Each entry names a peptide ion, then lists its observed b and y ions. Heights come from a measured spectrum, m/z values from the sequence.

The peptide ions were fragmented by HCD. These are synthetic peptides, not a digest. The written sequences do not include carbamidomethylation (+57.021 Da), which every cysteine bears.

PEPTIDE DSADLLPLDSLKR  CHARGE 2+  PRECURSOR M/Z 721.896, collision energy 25
175.119 2 y1
203.066 2 b2
274.103 3 b3
389.130 15 b4
414.751 4 y7(2+)
471.293 2 y8(2+)
502.214 26 b5
503.330 5 y4
527.835 5 y9(2+)
585.348 4 y10(2+)
615.298 20 b6
618.357 2 y5
620.867 4 y11(2+)
664.383 5 y12(2+)
731.441 2 y6
828.494 100 y7
941.578 19 y8
1054.662 5 y9
1169.689 3 y10

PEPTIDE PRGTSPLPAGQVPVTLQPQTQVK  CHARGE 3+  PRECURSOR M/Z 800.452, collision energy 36
147.113 4 y1
246.181 4 y2
254.161 3 b2
298.661 9 b6(2+)
350.703 2 y6(2+)
374.240 3 y3
403.730 16 b8(2+)
412.230 1 b4
439.248 8 b9(2+)
467.759 6 b10(2+)
475.287 11 y4
499.262 7 b5
531.788 16 b11(2+)
581.322 7 b12(2+)
596.315 2 b6
603.346 3 y5
619.859 3 y11(2+)
629.849 2 b13(2+)
700.399 98 y6
709.399 100 b7
806.452 1 b8
828.457 8 y7
877.489 9 b9
934.510 19 b10
941.541 10 y8
1042.589 21 y9
1062.569 35 b11
1141.658 6 y10
1161.637 22 b12
1238.710 47 y11
1337.779 2 y12

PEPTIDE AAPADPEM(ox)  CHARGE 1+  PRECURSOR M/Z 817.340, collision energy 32
166.053 11 y1
240.134 5 b3
295.096 7 y2
392.149 100 y3
426.198 2 b5
507.176 18 y4
652.294 2 b7
675.265 36 y6

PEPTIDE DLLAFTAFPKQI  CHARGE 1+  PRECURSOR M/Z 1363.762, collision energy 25
260.160 8 y2
342.202 4 b3
388.255 5 y3
413.239 8 b4
485.308 100 y4
560.308 7 b5
632.377 34 y5
661.356 8 b6
703.414 14 y6
732.393 22 b7
804.461 13 y7
879.461 24 b8
951.530 9 y8
1022.567 5 y9
1104.609 2 b10
1135.651 4 y10
1232.667 24 b11
1248.735 3 y11

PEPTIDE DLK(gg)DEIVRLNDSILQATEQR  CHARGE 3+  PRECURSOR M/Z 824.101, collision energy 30
175.119 2 y1
229.118 4 b2
303.178 8 y2
358.167 5 b5(2+)
366.685 3 y6(2+)
414.709 1 b6(2+)
423.227 5 y7(2+)
432.220 4 y3
471.256 29 b3
479.769 1 y8(2+)
533.268 16 y4
542.293 4 b8(2+)
586.283 6 b4
598.835 2 b9(2+)
604.305 29 y5
655.857 3 b10(2+)
713.370 7 b11(2+)
715.326 9 b5
732.363 41 y6
756.886 11 b12(2+)
772.413 20 y13(2+)
813.428 12 b13(2+)
821.947 20 y14(2+)
828.410 5 b6
845.448 46 y7
869.970 8 b14(2+)
878.489 16 y15(2+)
927.478 4 b7
934.000 4 b15(2+)
943.010 29 y16(2+)
958.532 7 y8
969.518 3 b16(2+)
1000.524 100 y17(2+)
1045.564 12 y9
1083.579 3 b8
1084.563 2 b18(2+)
1121.593 21 y18(2+)
1160.591 5 y10
1196.663 2 b9
1274.634 3 y11
1387.718 2 y12
1625.849 2 b13

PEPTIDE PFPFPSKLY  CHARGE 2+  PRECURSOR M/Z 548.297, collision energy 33
182.081 27 y1
245.128 75 b2
295.165 12 y2
304.176 4 y5(2+)
342.181 6 b3
423.260 9 y3
426.237 17 y7(2+)
499.771 6 y8(2+)
510.292 3 y4
607.345 100 y5
754.413 19 y6
851.466 56 y7
998.535 6 y8